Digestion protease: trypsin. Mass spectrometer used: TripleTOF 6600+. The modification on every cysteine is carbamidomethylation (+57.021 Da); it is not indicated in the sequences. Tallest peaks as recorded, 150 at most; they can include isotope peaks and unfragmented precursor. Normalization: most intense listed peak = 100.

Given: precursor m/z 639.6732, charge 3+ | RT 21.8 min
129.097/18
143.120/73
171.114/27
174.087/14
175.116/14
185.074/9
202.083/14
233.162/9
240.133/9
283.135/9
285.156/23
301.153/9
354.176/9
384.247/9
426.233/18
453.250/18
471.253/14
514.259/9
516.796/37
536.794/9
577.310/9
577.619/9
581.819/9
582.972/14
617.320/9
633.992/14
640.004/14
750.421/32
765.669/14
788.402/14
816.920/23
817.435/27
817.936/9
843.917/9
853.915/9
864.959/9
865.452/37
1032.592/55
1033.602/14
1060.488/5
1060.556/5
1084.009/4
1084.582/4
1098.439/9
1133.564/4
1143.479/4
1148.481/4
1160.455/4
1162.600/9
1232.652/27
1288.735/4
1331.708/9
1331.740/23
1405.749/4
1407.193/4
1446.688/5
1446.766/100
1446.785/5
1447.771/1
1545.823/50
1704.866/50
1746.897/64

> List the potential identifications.
GLNSVDVAEPGKVTEFVR (confidence 99%)

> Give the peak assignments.
143.120 = a2; 171.114 = b2; 174.087 = internal NS-CO; 175.116 = y1; 202.083 = internal NS; 285.156 = b3; 301.153 = internal NSV; 354.176 = b4-H2O; 453.250 = b5-H2O; 471.253 = b5; 516.796 = y9++; 582.972 = y16+++; 633.992 = precursor-NH3+++; 750.421 = y6; 816.920 = y15++; 864.959 = y16-H2O++; 865.452 = y16-NH3++; 1032.592 = y9; 1033.602 = y9 isotope; 1232.652 = y11; 1331.740 = y12; 1446.766 = y13; 1447.771 = y13 isotope; 1545.823 = y14; 1746.897 = y16